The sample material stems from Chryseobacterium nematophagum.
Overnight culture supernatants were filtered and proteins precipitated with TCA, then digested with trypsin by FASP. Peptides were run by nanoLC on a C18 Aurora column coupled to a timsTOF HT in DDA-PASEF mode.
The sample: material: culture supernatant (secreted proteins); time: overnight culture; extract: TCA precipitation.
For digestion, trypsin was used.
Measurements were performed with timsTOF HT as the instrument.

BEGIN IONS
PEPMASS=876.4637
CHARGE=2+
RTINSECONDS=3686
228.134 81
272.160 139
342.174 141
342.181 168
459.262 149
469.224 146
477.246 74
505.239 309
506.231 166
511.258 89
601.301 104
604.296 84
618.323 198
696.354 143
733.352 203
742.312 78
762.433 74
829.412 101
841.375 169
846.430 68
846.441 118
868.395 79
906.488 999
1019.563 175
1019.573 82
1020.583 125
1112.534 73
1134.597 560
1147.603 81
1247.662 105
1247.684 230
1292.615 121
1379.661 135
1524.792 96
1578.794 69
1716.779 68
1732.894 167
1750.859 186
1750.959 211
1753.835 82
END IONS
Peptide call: NINYLDLPINIMYR
Match probability: 0.99
Formula: C80H126N20O22S; Theoretical neutral mass: 1750.9076 Da; Precursor error: +3.0 ppm; Matched intensity: 56%; Protein: PorT family protein (D1632_14215, A0A3M7L945); Location: 91-104; Taxon: Chryseobacterium nematophagum; Observed mass: 1750.913 Da
Annotated peaks:
228.134  b2
342.174  b3
469.224  y3
477.246  a4
505.239  b4
601.301  b5-NH3
618.323  b5
696.354  y5
733.352  b6
829.412  b7-NH3
846.441  b7
906.488  y7
1019.573  y8
1134.597  y9
1247.684  y10
1524.792  y12